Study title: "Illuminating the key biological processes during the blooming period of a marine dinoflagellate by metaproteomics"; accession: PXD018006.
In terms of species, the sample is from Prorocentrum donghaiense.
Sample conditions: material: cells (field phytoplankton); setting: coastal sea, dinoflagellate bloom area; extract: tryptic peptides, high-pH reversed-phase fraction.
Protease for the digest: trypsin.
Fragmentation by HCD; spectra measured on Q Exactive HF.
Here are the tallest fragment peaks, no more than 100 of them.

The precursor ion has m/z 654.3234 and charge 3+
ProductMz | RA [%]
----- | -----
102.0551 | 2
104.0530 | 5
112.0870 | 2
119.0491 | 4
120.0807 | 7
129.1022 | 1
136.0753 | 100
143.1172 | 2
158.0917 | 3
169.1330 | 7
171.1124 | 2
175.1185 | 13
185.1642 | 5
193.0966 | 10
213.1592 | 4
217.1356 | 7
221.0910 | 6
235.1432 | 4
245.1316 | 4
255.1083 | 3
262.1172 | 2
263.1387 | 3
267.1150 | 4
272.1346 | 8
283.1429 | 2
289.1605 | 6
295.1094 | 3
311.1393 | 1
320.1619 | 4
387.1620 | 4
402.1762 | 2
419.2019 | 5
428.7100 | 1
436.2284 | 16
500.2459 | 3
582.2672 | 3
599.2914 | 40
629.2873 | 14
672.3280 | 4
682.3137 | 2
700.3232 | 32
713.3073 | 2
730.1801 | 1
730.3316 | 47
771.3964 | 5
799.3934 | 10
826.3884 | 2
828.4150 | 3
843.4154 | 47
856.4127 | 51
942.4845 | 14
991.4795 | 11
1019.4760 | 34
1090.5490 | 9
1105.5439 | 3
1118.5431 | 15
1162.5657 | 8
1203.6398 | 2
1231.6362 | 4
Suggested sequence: RDDLEAVGYVLMYFNR
How sure: 99%
Modified residues: none; Elemental formula: C88H133N23O26S; Monoisotopic mass: 1959.9513 Da; Precursor mass error: -1.5 ppm; Explained intensity: 97%; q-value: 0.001; Protein match: Casein kinase I (PCOR1329_LOCUS78907, A0ABN9XVH7); Residues whose order the peaks leave open: R1-D2
Ions assigned: {"y1+ +R": 175.1185, "y2+ +N": 289.1605, "y3+ +F": 436.2284, "y4+ +Y": 599.2914, "y5+ +M": 730.3316, "y6+ +L": 843.4154, "y7+ +V": 942.4845, "y8+ +Y": 1105.5439, "y9+ +G": 1162.5657, "b2+ +RD": 272.1346, "b3+ +D": 387.1620, "b4+ +L": 500.2459, "b5+ +E": 629.2873, "b6+ +A": 700.3232, "b7+ +V": 799.3934, "b8+ +G": 856.4127, "b8++": 428.7100, "b9+ +Y": 1019.4760, "b10+ +V": 1118.5431, "b11+ +L": 1231.6362, "y1-NH3+": 158.0917, "y3-NH3+": 419.2019, "y4-NH3+": 582.2672, "y5-NH3+": 713.3073, "y6-NH3+": 826.3884, "b2-NH3+": 255.1083, "b6-H2O+": 682.3137, "a6+": 672.3280, "a7+": 771.3964, "a8+": 828.4150, "a9+": 991.4795, "a10+": 1090.5490, "a11+": 1203.6398, "internal-AV-CO": 143.1172, "internal-AV": 171.1124, "internal-VL-CO": 185.1642, "internal-GY-CO": 193.0966, "internal-VL": 213.1592, "internal-LM-CO": 217.1356, "internal-GY": 221.0910, "internal-YV-CO": 235.1432, "internal-LM": 245.1316, "internal-FN": 262.1172, "internal-YV": 263.1387, "internal-MY-CO": 267.1150, "internal-YF-CO": 283.1429, "internal-MY": 295.1094, "internal-YF": 311.1393, "internal-VGY": 320.1619, "imm. E": 102.0551, "imm. M": 104.0530, "imm. R-NH3": 112.0870, "imm. F": 120.0807, "imm. Y": 136.0753}